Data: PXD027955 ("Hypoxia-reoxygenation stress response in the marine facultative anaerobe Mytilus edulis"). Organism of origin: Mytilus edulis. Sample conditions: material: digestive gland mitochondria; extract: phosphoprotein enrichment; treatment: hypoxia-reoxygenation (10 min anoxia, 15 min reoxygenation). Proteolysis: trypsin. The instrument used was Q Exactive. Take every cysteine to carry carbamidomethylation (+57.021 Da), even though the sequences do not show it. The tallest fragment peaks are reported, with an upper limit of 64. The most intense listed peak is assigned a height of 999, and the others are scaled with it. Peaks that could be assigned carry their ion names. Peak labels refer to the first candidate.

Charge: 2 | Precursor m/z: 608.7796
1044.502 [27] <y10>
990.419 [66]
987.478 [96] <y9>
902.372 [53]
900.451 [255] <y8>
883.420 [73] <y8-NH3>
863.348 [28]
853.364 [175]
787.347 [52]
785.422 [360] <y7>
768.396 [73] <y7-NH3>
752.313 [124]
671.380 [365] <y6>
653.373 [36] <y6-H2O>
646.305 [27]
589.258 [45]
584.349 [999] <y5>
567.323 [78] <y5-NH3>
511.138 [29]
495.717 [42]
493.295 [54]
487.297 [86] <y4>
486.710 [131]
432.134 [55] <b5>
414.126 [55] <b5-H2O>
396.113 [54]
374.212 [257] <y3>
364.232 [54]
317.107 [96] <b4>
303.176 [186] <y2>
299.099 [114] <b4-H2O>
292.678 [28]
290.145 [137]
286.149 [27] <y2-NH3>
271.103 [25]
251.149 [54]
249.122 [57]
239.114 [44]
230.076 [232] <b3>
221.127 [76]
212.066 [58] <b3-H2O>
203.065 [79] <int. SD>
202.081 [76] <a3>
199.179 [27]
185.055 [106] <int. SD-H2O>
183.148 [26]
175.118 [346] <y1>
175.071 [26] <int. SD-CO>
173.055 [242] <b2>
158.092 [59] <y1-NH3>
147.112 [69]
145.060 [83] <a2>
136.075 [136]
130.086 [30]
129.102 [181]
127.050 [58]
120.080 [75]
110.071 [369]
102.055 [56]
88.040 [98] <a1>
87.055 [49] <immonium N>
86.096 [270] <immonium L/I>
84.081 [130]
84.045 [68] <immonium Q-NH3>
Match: DGGSDNSPLAQR, 0.99
Modified residues: none | Molecular formula: C47H77N17O21 | Precursor error: -2.7 ppm | Matched intensity: 67% | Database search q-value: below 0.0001 | Protein: protein kinase C (MEDL_14788, A0A8S3QU17)
Likely interfering peptide: LLHTYSPDDR, charge 2, m/z 608.80; its peaks: 290.145 [y2]; 364.232 [b3]; 589.258 [y5]; 752.313 [y6]; 853.364 [y7]; 990.419 [y8]